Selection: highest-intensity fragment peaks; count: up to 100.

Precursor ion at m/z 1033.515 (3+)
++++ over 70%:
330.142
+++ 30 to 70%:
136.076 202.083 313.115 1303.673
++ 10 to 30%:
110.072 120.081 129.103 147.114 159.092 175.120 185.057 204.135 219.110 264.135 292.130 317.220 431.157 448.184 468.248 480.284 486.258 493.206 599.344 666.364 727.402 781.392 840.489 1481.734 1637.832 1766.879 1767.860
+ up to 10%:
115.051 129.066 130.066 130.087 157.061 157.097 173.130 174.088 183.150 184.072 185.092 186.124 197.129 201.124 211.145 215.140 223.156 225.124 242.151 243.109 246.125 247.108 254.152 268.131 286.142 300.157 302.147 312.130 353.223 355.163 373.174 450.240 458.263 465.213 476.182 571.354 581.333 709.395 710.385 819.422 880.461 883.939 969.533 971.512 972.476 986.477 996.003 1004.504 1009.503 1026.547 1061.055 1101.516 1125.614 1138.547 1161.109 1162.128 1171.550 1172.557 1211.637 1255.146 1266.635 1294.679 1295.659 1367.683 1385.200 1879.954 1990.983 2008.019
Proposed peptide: SNQYPSTSLIQIEGVNTKEEVDWYLGK (99%)
Mods: none; Elemental formula: C138H212N34O47; Calculated mass: 3097.5244 Da; Share of listed intensity explained: 68%; Bonds covered: 23 of 26; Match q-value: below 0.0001; Observed mass: 3097.523 Da
Labelled peaks: {"y1": 147.114, "y2": 204.135, "y3": 317.220, "y4": 480.284, "y5": 666.364, "y6": 781.392, "y7": 880.461, "y8": 1009.503, "y9": 1138.547, "y10": 1266.635, "y11": 1367.683, "y12": 1481.734, "y14": 1637.832, "y14^2": 819.422, "y15": 1766.879, "y15^2": 883.939, "y16": 1879.954, "y17": 2008.019, "y17^2": 1004.504, "y18^2": 1061.055, "y20^2": 1161.109, "y21^2": 1211.637, "y22^2": 1255.146, "y23^2": 1303.673, "y24^2": 1385.200, "b2": 202.083, "b3": 330.142, "b4": 493.206, "y1-H2O": 129.103, "y1-NH3": 130.087, "y2-H2O": 186.124, "y17-NH3": 1990.983, "y17-NH3^2": 996.003, "y23-H2O^2": 1294.679, "b2-H2O": 184.072, "b2-NH3": 185.057, "b3-H2O": 312.130, "b3-NH3": 313.115, "b4-NH3": 476.182, "a2": 174.088, "a3": 302.147, "a4": 465.213, "int. GV": 157.097, "int. SL-CO": 173.130, "int. PS": 185.092, "int. SL": 201.124, "int. IQ": 242.151, "int. NQ": 243.109, "int. QY-CO": 264.135, "int. PST-H2O": 268.131, "int. PST": 286.142, "int. QY": 292.130, "int. IEG": 300.157, "int. PSTS": 373.174, "int. KEEV": 486.258, "int. PSTSLI": 599.344, "imm(Y)": 136.076, "imm(W)": 159.092}

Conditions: The sample was digested using trypsin. The technique used to fragment the peptides was HCD.